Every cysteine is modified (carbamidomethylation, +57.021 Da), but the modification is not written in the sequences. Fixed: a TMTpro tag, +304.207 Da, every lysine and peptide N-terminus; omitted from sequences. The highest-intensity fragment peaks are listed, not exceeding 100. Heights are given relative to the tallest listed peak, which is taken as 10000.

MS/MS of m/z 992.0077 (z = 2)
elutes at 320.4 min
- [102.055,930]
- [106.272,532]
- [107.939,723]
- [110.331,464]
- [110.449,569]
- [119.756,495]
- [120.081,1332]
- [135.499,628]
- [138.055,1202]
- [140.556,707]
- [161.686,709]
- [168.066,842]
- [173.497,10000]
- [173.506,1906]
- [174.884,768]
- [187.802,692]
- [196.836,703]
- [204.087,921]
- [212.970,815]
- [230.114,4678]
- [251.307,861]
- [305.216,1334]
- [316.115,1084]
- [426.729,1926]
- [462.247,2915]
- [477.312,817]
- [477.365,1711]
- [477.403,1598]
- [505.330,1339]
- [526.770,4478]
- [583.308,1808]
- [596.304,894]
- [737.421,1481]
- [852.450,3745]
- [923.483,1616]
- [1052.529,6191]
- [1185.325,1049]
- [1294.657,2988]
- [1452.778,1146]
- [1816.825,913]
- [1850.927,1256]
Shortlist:
1. VTTMDAELEFAIQPN	0.99
PTMs: only the fixed ones | Elemental formula: C81[13C]7H140N18[15N]2O29S | Mass error: +0.9 ppm | Peptide ends: one end was not made by the enzyme | Stretches of unproven order: V1-T2, T3-M4, L8-E9, F10-Q13, P14-N15
Annotated peaks:
Imm-E	102.055
Imm-F	120.081
y2+	230.114
cleaved tag	305.216
DAE internal	316.115
b2+	505.330
b4+	737.421
b5+	852.450
b6+	923.483
b7+	1052.529
b9+	1294.657

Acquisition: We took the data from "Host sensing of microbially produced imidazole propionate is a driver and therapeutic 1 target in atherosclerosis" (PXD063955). Organism(s): Mus musculus. The peptides come from proteins digested with trypsin. Instrument = Orbitrap Fusion; fragmentation = HCD.